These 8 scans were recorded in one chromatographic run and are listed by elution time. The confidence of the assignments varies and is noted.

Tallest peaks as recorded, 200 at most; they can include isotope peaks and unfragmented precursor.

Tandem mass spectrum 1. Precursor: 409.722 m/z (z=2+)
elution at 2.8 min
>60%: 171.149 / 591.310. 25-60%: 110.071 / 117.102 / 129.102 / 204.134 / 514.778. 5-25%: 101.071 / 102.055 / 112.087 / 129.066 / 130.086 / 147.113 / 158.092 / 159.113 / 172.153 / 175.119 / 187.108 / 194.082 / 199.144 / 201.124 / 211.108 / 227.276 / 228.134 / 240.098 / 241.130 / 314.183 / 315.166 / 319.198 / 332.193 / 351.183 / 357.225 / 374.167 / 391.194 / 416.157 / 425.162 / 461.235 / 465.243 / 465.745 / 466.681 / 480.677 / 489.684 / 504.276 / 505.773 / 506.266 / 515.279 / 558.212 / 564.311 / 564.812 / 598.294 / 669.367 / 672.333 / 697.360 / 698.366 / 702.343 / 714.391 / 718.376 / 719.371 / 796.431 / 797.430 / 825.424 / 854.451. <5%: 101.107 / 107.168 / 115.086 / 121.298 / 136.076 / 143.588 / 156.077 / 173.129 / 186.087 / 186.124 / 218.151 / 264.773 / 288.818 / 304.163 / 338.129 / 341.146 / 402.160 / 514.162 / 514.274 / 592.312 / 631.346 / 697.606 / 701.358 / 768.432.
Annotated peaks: nothing assigned
What it could be: no reliable match

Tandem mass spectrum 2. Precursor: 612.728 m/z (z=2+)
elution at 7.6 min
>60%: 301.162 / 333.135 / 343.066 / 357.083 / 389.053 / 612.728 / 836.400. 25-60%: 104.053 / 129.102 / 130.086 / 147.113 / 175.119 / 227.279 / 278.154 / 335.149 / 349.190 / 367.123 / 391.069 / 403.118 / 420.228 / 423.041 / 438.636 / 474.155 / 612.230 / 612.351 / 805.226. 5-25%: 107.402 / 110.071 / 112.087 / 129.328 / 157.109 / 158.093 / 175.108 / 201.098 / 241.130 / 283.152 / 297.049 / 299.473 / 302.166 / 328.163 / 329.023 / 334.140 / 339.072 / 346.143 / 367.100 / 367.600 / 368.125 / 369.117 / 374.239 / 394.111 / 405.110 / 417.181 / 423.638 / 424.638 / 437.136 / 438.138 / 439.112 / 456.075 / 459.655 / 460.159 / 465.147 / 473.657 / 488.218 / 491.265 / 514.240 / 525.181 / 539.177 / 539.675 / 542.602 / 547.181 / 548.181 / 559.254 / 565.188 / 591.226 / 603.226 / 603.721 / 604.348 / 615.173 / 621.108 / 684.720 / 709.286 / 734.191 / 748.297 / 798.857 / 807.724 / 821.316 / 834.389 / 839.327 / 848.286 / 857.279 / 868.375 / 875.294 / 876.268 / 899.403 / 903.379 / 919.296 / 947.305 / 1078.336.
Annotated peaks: nothing assigned
What it could be: unknown

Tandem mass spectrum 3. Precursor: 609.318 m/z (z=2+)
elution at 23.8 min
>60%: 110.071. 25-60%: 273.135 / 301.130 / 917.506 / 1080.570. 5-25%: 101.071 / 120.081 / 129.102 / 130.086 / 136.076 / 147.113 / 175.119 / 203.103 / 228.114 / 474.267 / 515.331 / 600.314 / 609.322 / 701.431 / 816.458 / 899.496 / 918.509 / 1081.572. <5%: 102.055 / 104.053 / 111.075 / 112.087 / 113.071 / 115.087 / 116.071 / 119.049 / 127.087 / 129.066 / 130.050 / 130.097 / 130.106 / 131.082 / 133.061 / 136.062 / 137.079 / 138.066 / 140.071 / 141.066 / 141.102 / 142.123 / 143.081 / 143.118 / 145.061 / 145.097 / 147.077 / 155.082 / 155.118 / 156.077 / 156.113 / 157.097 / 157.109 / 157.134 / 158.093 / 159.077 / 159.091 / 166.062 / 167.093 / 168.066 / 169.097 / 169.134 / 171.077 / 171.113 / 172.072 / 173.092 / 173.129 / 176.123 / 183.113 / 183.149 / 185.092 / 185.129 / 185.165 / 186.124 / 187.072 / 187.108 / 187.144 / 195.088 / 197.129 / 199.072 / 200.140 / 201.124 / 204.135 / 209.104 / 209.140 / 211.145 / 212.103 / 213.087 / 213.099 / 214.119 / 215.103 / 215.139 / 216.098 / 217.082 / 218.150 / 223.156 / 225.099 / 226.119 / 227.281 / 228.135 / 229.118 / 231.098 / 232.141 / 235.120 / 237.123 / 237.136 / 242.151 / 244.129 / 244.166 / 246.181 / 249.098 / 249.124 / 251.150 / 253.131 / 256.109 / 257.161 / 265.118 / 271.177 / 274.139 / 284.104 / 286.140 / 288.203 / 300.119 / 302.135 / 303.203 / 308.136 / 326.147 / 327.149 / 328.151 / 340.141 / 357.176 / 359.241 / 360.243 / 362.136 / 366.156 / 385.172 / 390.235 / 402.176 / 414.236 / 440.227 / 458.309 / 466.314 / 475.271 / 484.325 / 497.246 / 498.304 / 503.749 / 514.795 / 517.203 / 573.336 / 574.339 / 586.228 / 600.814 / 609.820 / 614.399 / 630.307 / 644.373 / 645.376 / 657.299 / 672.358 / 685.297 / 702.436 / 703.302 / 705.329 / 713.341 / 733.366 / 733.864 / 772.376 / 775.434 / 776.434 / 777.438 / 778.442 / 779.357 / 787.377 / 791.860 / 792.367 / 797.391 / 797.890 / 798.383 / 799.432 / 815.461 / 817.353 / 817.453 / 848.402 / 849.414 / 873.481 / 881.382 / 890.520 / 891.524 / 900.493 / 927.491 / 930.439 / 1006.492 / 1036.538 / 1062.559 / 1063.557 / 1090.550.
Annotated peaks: nothing assigned
What it could be: unidentified

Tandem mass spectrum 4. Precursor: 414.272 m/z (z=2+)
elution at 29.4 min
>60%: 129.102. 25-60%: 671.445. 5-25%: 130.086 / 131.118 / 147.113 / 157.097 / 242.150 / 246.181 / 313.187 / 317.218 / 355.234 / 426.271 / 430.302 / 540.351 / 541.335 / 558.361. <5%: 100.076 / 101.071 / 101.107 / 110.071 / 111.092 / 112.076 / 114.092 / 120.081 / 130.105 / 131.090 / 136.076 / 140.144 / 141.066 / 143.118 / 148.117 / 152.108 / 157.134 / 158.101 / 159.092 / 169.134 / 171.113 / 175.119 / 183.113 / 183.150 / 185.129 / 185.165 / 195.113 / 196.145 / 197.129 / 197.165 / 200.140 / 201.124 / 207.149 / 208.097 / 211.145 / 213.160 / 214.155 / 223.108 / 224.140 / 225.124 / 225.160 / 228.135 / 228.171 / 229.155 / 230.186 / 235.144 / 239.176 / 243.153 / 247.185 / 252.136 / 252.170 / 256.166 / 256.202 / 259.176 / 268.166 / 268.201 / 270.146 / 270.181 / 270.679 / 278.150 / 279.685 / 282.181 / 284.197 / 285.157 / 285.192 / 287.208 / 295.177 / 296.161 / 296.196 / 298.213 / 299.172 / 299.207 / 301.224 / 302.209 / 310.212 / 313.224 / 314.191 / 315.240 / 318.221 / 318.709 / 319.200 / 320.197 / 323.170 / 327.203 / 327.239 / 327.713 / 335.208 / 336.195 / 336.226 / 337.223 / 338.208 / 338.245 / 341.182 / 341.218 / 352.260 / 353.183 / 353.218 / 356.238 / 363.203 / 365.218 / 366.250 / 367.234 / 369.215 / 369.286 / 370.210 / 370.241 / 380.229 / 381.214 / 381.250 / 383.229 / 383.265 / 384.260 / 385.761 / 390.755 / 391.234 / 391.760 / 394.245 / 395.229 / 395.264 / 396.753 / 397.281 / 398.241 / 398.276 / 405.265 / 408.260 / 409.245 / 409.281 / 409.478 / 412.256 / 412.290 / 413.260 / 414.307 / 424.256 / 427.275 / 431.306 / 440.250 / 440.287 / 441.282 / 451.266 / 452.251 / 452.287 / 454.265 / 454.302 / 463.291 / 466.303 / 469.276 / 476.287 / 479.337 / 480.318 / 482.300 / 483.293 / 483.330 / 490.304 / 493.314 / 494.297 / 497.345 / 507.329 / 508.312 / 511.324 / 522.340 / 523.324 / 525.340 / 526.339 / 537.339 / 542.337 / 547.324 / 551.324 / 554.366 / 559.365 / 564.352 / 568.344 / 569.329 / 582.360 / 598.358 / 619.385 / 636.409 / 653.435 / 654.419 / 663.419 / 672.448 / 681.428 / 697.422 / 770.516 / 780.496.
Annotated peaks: 147.11 is y1; 246.18 is y2; 317.22 is y3; 430.30 is y4; 558.36 is y5; 279.69 is y5^2+; 671.45 is y6; 336.23 is y6^2+; 770.52 is y7; 385.76 is y7^2+; 157.10 is b2; 270.18 is b3; 398.24 is b4; 511.32 is b5; 582.36 is b6; 681.43 is b7; 130.09 is y1-NH3; 228.17 is y2-H2O; 229.16 is y2-NH3; 299.21 is y3-H2O; 412.29 is y4-H2O; 541.34 is y5-NH3; 654.42 is y6-NH3; 327.71 is y6-NH3^2+; 252.17 is b3-H2O; 380.23 is b4-H2O; 381.21 is b4-NH3; 493.31 is b5-H2O; 494.30 is b5-NH3; 564.35 is b6-H2O; 663.42 is b7-H2O; 129.10 is a2; 483.33 is a5; 554.37 is a6; 653.44 is a7; 405.27 is prec-H2O^2+; 143.12 is int AV-CO; 157.13 is int LA-CO; 171.11 is int AV; 185.13 is int LA; 185.17 is int VL-CO; 213.16 is int VL; 214.16 is int LQ-CO; 242.15 is int LQ; 284.20 is int LAV; 313.19 is int QLA; 341.22 is int VLQ; 355.23 is int LQL; 412.26 is int QLAV; 426.27 is int LQLA; 454.30 is int VLQL; 101.07 is imm(Q); 101.11 is imm(K); 130.11 is a2 iso1; 131.09 is y1-NH3 iso1; 148.12 is y1 iso1; 158.10 is b2 iso1; 243.15 is int LQ iso1; 247.19 is y2 iso1; 314.19 is int QLA iso1; 318.22 is y3 iso1; 356.24 is int LQL iso1; 413.26 is int QLAV iso1; 427.28 is int LQLA iso1; 431.31 is y4 iso1; 542.34 is y5-NH3 iso1; 559.37 is y5 iso1; 672.45 is y6 iso1
What it could be:
#1 GVLQLAVK | 0.95

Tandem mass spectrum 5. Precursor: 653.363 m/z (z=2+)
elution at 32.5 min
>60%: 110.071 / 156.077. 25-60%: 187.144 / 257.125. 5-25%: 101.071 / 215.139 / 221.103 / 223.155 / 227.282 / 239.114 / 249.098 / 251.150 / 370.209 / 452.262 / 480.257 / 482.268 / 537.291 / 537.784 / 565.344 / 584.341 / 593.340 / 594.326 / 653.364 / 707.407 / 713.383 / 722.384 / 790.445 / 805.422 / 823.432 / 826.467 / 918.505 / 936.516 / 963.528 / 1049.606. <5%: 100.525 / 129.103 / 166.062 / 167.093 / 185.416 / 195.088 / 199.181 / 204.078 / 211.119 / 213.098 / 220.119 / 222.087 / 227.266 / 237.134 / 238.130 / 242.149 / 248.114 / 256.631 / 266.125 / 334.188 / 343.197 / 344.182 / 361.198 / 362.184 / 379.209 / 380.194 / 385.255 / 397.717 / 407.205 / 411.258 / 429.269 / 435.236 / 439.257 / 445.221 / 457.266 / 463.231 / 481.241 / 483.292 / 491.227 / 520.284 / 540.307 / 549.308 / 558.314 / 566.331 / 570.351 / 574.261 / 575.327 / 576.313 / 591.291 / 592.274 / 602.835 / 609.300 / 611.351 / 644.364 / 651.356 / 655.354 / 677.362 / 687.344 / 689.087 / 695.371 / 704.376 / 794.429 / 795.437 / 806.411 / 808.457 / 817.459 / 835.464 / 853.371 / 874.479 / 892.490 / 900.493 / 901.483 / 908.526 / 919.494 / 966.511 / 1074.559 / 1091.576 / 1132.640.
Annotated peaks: nothing assigned
What it could be: none found

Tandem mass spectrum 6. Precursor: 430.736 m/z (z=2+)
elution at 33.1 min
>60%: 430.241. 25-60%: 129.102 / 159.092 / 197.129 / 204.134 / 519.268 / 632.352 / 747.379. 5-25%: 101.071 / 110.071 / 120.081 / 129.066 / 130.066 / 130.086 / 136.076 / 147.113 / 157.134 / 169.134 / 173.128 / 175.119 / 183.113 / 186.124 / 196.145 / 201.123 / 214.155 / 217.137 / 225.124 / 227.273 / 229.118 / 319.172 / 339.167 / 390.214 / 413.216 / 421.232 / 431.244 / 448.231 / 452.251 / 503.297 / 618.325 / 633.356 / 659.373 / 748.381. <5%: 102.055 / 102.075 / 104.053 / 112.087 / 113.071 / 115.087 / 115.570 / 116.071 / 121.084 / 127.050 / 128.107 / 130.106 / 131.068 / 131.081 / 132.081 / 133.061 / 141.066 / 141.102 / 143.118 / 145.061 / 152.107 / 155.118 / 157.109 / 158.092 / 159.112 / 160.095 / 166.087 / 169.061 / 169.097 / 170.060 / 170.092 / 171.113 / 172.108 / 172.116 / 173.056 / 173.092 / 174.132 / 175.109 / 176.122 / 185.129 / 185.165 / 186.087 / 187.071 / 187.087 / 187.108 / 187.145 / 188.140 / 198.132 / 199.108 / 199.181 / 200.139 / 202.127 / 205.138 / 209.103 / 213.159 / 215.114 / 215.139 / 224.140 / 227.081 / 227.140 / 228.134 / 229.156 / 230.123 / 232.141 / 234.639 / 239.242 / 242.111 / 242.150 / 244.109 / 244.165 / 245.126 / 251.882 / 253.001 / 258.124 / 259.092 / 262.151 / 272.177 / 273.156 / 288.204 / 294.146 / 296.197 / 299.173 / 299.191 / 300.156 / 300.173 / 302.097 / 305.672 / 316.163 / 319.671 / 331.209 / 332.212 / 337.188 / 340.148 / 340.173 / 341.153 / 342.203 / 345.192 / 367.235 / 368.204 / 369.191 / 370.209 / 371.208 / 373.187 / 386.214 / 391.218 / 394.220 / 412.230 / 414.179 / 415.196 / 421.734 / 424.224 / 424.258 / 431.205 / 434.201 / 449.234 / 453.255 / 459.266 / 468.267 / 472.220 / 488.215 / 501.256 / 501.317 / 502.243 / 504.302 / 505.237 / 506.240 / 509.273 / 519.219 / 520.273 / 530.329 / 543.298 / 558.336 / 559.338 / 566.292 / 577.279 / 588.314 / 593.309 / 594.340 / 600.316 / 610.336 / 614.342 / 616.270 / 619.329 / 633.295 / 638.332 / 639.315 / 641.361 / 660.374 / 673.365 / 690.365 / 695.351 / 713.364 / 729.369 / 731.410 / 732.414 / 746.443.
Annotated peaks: 175.12 is y1; 262.15 is y2; 448.23 is y3; 519.27 is y4; 632.35 is y5; 747.38 is y6; 229.12 is b2; 342.20 is b3; 157.11 is y1-H2O; 158.09 is y1-NH3; 245.13 is y2-NH3; 501.26 is y4-H2O; 502.24 is y4-NH3; 614.34 is y5-H2O; 729.37 is y6-H2O; 201.12 is a2; 300.16 is int DLA; 371.21 is int LAW; 112.09 is imm(R-NH3); 159.09 is imm(W); 160.10 is imm(W) iso1; 176.12 is y1 iso1; 202.13 is a2 iso1; 230.12 is b2 iso1; 449.23 is y3 iso1; 520.27 is y4 iso1; 633.36 is y5 iso1; 748.38 is y6 iso1
What it could be:
#1 IDLAWSR | 0.95
Probable second peptide in the scan: QLDLWGK, 2+, precursor 430.24. Ions: 147.11 is y1; 204.13 is y2; 242.15 is b2; 390.21 is y3; 503.30 is y4; 618.33 is y5; 713.36 is b6; 731.41 is y6

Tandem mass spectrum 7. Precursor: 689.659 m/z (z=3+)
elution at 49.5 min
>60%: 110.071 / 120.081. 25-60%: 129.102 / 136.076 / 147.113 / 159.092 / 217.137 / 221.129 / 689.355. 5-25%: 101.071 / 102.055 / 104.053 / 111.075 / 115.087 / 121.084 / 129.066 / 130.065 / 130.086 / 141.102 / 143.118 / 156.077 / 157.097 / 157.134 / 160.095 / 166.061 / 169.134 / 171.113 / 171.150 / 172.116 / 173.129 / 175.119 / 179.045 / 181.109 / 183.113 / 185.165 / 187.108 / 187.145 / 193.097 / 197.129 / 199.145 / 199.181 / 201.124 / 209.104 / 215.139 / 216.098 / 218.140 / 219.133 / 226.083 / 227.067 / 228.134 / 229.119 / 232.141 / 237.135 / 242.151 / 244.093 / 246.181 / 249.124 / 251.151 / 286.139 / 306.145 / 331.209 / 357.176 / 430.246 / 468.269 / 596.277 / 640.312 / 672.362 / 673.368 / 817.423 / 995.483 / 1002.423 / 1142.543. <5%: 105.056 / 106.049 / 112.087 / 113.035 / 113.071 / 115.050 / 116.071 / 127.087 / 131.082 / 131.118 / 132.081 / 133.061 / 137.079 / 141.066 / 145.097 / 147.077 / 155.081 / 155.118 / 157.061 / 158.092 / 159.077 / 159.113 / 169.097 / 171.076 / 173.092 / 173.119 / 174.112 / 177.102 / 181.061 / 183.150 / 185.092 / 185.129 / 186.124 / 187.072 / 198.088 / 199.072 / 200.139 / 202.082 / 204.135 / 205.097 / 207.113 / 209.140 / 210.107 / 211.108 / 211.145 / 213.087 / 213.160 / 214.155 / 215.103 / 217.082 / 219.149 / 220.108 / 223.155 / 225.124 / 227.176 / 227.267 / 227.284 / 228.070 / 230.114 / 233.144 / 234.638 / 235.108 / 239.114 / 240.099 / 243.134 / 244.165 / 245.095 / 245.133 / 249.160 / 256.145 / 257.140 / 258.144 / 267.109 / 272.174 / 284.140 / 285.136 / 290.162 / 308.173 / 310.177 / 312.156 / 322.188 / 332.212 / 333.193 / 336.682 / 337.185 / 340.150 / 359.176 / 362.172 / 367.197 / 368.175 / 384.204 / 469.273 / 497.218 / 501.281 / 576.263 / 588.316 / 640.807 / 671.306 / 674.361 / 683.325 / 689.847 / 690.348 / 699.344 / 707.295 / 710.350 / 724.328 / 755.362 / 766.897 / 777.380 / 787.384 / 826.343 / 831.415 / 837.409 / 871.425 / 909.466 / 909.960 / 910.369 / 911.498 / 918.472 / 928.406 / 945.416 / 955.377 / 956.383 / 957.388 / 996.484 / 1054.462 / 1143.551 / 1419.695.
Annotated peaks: 147.11 is y1; 333.19 is y2; 430.25 is y3; 501.28 is y4; 588.32 is y5; 817.42 is y7; 918.47 is y8; 368.18 is b3; 497.22 is b4; 683.33 is b6; 945.42 is b8; 1002.42 is b9; 129.10 is y1-H2O; 130.09 is y1-NH3; 207.11 is y3-NH3^2+; 699.34 is y6-NH3; 777.38 is y14-NH3^2+; 306.15 is int GFT; 101.07 is imm(Q); 102.06 is imm(E); 104.05 is imm(M); 110.07 is imm(H); 120.08 is imm(F); 159.09 is imm(W); 105.06 is imm(M) iso1; 111.08 is imm(H) iso1; 121.08 is imm(F) iso1; 160.10 is imm(W) iso1
What it could be:
#1 MVHEVSFDGFTTQSAPWK | 0.90

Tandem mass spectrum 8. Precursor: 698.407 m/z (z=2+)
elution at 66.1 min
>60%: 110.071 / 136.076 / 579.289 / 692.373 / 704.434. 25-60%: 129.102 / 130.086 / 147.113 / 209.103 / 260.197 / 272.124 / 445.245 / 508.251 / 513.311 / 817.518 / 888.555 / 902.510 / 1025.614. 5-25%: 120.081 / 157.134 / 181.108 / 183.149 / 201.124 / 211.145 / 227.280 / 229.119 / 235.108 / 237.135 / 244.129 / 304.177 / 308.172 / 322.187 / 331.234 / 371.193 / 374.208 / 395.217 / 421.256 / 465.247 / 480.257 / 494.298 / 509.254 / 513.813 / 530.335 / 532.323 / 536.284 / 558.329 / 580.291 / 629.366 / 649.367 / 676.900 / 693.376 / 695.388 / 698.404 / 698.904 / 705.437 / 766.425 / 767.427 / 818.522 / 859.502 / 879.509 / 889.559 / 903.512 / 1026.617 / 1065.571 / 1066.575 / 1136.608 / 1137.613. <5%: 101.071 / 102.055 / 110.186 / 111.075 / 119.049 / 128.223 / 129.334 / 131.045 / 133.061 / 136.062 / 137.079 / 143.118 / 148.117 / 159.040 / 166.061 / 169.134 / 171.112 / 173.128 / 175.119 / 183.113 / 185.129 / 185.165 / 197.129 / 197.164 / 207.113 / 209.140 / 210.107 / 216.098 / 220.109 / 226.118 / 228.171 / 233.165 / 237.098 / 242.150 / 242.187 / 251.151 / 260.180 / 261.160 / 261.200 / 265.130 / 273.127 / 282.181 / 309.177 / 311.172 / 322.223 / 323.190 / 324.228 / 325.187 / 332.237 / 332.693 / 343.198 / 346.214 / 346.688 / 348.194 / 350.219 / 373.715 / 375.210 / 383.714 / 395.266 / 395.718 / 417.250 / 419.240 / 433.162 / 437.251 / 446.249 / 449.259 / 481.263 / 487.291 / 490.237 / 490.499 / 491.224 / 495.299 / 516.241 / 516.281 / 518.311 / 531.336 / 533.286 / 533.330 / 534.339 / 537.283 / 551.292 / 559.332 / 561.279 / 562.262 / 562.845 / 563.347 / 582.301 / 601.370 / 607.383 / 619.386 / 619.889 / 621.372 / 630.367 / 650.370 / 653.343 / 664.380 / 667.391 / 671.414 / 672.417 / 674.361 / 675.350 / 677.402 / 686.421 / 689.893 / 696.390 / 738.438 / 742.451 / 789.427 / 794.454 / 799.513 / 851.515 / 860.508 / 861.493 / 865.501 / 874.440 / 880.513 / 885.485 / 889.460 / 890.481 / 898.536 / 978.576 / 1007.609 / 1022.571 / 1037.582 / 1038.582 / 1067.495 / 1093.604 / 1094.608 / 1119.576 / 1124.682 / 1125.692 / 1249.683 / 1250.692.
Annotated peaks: nothing assigned
What it could be: no confident match

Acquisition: The enzyme used for digestion was trypsin. Fragmentation: HCD.